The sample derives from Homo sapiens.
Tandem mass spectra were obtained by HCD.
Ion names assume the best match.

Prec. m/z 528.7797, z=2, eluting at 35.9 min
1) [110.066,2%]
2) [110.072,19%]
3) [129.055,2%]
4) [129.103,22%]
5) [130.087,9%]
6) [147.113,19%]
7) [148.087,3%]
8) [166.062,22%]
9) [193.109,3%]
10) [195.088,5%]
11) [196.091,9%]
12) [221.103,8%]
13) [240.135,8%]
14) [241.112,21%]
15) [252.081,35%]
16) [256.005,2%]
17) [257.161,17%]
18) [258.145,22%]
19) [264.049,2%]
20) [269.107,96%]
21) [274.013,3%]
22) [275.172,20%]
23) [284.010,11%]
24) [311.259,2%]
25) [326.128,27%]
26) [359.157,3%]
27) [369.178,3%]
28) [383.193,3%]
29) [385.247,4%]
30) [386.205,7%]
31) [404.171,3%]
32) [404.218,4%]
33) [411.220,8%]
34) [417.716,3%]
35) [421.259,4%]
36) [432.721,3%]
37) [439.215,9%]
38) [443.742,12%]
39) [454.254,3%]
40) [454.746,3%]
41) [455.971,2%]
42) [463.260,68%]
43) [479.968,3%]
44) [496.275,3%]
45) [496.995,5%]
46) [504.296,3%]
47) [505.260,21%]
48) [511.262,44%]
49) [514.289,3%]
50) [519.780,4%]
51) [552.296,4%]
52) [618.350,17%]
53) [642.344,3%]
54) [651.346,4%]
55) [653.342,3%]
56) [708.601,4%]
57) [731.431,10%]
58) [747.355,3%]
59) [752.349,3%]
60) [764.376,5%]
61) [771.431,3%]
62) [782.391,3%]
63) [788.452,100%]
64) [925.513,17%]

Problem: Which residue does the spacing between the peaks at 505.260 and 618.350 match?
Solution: The gap amounts to 113.090; the matching residue is leucine or isoleucine (L/I) at residue mass 113.084.

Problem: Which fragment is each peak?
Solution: 147.113 (y(1) +K) | 275.172 (y(2) +Q) | 404.218 (y(3) +E) | 505.260 (y(4) +T) | 618.350 (y(5) +L) | 731.431 (y(6) +I) | 788.452 (y(7) +G) | 925.513 (y(8) +H) | 463.260 (y(8) 2+) | 269.107 (b(2) +MH) | 326.128 (b(3) +G) | 439.215 (b(4) +I) | 552.296 (b(5) +L) | 653.342 (b(6) +T) | 782.391 (b(7) +E) | 129.103 (y(1)-H2O) | 130.087 (y(1)-NH3) | 257.161 (y(2)-H2O) | 258.145 (y(2)-NH3) | 386.205 (y(3)-H2O) | 771.431 (y(7)-NH3) | 454.254 (y(8)-H2O 2+) | 454.746 (y(8)-NH3 2+) | 764.376 (b(7)-H2O) | 241.112 (a(2)) | 411.220 (a(4)) | 519.780 (parent-H2O 2+) | 195.088 (HG internal) | 359.157 (TEQ internal) | 385.247 (GILT internal) | 421.259 (HGIL internal) | 110.072 (imm(H))

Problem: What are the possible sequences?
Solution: MHGILTEQK [99%]